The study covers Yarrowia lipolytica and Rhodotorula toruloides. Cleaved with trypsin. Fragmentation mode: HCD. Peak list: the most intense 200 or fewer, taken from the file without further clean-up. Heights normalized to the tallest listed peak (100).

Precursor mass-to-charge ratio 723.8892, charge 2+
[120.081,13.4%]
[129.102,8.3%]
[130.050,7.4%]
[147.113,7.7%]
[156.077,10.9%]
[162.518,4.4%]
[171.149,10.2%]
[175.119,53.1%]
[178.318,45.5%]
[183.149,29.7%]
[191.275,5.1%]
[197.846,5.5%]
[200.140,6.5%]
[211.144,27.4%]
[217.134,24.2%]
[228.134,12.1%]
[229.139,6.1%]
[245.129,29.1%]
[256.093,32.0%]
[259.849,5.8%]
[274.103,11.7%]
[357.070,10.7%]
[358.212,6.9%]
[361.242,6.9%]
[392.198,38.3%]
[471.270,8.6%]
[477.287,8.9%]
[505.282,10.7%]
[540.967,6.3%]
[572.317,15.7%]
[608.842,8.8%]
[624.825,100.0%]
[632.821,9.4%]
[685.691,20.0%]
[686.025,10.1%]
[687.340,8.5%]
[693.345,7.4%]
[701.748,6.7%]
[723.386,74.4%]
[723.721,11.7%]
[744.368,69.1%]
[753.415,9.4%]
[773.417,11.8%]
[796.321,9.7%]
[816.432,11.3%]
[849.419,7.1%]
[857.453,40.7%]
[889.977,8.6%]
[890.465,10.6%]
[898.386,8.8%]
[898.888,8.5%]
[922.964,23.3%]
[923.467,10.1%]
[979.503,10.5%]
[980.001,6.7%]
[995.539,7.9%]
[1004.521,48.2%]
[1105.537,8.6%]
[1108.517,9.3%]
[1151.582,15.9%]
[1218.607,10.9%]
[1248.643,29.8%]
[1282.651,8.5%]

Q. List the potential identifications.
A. VVPFFIGDTPAQR (0.99)

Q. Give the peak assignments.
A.
y11++: 624.83
y7+: 744.37
y1+: 175.12
y9+: 1004.52
y8+: 857.45
int(PFF): 392.20
int(GDT-H2O): 256.09
y11+: 1248.64
int(PF): 245.13
int(PF-CO): 217.13
y10+: 1151.58
y5+: 572.32
immonium F: 120.08
int(GDT): 274.10
int(PFFI): 505.28
a2+: 171.15
y4+: 471.27
y6+: 687.34

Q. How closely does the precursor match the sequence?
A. The theoretical value, m/z 723.8906, yields a relative error of -2.0 ppm.